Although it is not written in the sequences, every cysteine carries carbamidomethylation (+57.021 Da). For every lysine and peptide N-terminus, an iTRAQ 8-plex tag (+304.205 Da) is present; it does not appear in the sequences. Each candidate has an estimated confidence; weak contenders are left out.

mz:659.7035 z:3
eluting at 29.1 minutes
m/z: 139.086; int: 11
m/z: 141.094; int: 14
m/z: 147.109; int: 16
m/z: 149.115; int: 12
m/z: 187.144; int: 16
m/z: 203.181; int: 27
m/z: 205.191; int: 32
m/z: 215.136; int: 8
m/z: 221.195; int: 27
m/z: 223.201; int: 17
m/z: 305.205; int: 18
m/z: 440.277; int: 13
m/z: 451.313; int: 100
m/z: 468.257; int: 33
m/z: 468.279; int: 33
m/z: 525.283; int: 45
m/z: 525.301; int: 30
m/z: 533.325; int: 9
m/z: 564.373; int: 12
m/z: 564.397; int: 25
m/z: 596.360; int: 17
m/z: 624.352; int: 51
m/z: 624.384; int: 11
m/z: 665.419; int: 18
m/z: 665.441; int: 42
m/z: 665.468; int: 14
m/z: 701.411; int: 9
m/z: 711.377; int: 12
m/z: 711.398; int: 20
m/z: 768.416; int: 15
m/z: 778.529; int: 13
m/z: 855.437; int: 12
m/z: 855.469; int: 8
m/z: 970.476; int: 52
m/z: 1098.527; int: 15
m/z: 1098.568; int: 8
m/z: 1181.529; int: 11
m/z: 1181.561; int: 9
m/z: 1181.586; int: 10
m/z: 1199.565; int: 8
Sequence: YGVSGSDQTLTIK 0.99
Theoretical neutral mass: 1976.1040 Da
Precursor mass error: -7.7 ppm
Matched intensity: 56%
Cleavages seen: 12 of 12
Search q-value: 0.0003
Species: Felis catus
Measured neutral mass: 1976.089 Da
Stretches of unproven order: none
Fragment matches:
int TL-CO	187.144
int TL	215.136
a1	440.277
y1	451.313
b1	468.279
b2	525.301
y2	564.397
a3	596.360
b3	624.352
y3	665.441
b4	711.398
b5	768.416
y4	778.529
b6	855.437
b7	970.476
b8	1098.527
b9-H2O	1181.586
b9	1199.565

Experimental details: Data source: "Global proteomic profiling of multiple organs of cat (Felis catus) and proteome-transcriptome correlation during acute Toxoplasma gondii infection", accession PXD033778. Sample: Felis catus. Sample conditions: time: 7 days post-infection. The peptides come from proteins digested with trypsin. The instrument in this experiment was TripleTOF 5600.